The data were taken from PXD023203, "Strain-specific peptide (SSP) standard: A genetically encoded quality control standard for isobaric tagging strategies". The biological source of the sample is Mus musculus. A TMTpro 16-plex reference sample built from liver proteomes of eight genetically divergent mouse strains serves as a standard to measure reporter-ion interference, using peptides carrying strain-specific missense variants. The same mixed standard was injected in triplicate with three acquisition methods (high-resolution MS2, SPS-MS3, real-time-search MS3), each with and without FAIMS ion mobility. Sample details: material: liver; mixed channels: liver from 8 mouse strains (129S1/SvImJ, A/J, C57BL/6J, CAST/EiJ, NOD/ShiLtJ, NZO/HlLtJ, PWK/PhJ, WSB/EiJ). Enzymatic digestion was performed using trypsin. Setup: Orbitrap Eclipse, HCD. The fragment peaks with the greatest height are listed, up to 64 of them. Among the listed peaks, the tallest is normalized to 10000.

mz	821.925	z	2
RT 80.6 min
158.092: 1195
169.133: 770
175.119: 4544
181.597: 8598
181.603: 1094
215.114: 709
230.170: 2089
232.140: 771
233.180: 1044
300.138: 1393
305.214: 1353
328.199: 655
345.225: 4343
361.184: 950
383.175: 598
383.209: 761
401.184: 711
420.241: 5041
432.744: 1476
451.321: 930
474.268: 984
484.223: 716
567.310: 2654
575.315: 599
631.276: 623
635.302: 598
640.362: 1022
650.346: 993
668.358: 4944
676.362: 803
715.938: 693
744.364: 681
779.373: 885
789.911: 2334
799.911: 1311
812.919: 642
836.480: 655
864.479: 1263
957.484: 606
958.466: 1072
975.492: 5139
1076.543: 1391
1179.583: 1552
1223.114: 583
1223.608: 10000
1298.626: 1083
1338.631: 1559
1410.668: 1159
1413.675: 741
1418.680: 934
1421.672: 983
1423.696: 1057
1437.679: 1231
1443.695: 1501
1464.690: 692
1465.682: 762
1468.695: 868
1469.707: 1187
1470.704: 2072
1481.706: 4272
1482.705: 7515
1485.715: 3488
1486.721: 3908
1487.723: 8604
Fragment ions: y1 +R (175.119) | y2 +G (232.140) | y3 +L (345.225) | y4 +E (474.268) | y5 +T (575.315) | y6 +T (676.362) | y7 +C (779.373) | y9 +PV (975.492) | y10 +T (1076.543) | y11 +F (1223.608) | b1 +[+304.2071]-D (420.241) | b2 +F (567.310) | b3 +T (668.358) | b5 +PV (864.479) | b9 (1298.626) | y1-NH3 (158.092) | y2-NH3 (215.114) | y3-NH3 (328.199) | y9-H2O (957.484) | y9-NH3 (958.466) | b3-H2O (650.346) | a3 (640.362) | a5 (836.480) | prec-H2O^2 (812.919) | PVC internal (300.138) | TPVC internal (401.184) | PVCTTE internal (631.276) | intact tag (305.214)
Candidate: [+304.2071]-DFTPVCTTELGR
Confidence: near certain
PTMs: a TMTpro tag on the N-terminus
Monoisotopic mass: 1641.8357 Da
Matched intensity: 45%
Observed mass: 1641.835 Da